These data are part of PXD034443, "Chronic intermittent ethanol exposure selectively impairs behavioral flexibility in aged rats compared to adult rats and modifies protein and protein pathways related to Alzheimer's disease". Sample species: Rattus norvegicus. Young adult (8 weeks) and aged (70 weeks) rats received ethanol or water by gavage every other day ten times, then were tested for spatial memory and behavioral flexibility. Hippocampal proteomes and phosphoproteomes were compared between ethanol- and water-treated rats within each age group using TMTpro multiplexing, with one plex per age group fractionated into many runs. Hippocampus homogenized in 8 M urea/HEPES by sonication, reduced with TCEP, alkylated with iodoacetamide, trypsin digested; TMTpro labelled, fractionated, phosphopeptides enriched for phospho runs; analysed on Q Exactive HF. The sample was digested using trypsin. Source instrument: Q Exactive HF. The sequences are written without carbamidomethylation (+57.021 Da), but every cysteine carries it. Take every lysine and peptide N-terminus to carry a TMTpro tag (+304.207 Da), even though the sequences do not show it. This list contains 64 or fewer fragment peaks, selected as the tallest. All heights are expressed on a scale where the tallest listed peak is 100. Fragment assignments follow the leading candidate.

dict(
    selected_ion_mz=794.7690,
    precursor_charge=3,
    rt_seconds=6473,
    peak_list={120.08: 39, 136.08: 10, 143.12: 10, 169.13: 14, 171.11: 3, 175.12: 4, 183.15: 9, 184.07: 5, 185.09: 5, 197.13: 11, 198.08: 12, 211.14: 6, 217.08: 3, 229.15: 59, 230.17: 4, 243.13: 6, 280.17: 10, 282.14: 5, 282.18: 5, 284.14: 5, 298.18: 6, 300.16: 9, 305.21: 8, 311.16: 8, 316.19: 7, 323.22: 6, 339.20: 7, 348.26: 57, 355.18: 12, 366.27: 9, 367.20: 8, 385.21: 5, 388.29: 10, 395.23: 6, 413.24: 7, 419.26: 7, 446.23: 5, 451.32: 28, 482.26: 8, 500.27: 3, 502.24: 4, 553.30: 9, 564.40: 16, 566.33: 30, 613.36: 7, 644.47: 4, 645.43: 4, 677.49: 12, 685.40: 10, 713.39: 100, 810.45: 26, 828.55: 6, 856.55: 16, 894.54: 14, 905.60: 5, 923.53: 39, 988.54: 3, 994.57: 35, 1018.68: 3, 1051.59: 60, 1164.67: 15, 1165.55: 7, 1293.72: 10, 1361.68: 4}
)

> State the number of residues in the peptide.
Residue count: 19.

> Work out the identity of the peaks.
{"Imm-F": 120.08, "internal GL-CO": 143.12, "internal PV-CO": 169.13, "internal GL": 171.11, "internal SP": 185.09, "internal PV": 197.13, "y(2)-H2O": 211.14, "internal SE": 217.08, "y(2)": 229.15, "internal LE": 243.13, "internal GLE-H2O": 282.14, "internal PIA": 282.18, "y(3)-H2O": 298.18, "internal GLE": 300.16, "cleaved tag": 305.21, "y(3)": 316.19, "internal PIAG": 339.20, "internal PVTS": 385.21, "b(1)": 419.26, "internal PVTSP": 482.26, "b(2)": 566.33, "y(6)": 613.36, "a(3)": 685.40, "b(3)": 713.39, "b(4)": 810.45, "b(5)": 923.53, "b(6)": 994.57, "b(7)": 1051.59, "b(8)": 1164.67, "b(9)": 1293.72}

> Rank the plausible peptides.
NFFPIAGLEFSELPVTSPL (confidence 0.99)

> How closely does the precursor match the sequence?
Theoretical m/z 794.7687; mass error +0.3 ppm.

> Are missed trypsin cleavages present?
Zero missed sites.

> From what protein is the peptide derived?
Dmx-like 2 (Dmxl2, F1M3W5), residues 2523 to 2541.